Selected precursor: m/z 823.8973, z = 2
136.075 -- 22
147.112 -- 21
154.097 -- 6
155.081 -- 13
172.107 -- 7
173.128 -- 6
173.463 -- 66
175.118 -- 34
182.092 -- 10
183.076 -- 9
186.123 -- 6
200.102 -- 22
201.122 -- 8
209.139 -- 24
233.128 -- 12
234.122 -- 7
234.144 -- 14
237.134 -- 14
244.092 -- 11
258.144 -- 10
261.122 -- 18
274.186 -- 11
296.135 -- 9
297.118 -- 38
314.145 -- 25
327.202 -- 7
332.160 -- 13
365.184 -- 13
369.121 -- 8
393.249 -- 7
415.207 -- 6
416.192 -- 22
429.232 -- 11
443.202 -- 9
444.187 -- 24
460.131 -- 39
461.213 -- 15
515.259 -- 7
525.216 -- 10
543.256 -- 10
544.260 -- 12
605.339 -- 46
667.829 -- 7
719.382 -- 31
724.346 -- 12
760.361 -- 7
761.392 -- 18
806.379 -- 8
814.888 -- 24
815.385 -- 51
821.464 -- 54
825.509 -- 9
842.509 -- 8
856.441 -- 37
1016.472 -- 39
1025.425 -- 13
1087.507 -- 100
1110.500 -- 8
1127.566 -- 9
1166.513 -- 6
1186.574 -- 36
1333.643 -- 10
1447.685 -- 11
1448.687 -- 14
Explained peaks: y1 +R at 175.118 | y2 +V at 274.186 | y5 +PAY at 605.339 | y6 +N at 719.382 | y7 +H at 856.441 | y8 +C[Carbamidomethyl] at 1016.472 | y9 +A at 1087.507 | y9++ at 544.260 | y10 +V at 1186.574 | y11 +F at 1333.643 | y12 +N at 1447.685 | y12++ at 724.346 | b2 +QA at 200.102 | b3 +N at 314.145 | b4 +F at 461.213 | b2-H2O at 182.092 | b2-NH3 at 183.076 | b3-H2O at 296.135 | b3-NH3 at 297.118 | b4-H2O at 443.202 | b4-NH3 at 444.187 | b5-NH3 at 543.256 | b9-NH3 at 1025.425 | a2 at 172.107 | parent-H2O++ at 814.888 | parent-NH3++ at 815.385 | int. PAY at 332.160 | imm. Y at 136.075 | y12 13C at 1448.687
Sequence: QANFVAC[Carbamidomethyl]HNPAYVR
Conf.: 0.99
Theoretical neutral mass: 1645.7783 Da | Precursor mass error: +1.0 ppm | Cleavages seen: 10 of 13 | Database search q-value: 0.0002 | Measured neutral mass: 1645.780 Da

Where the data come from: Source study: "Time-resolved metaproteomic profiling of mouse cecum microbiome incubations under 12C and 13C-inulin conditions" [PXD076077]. Cleavage enzyme: trypsin. The instrument in this experiment was Orbitrap Fusion; ions were fragmented by HCD.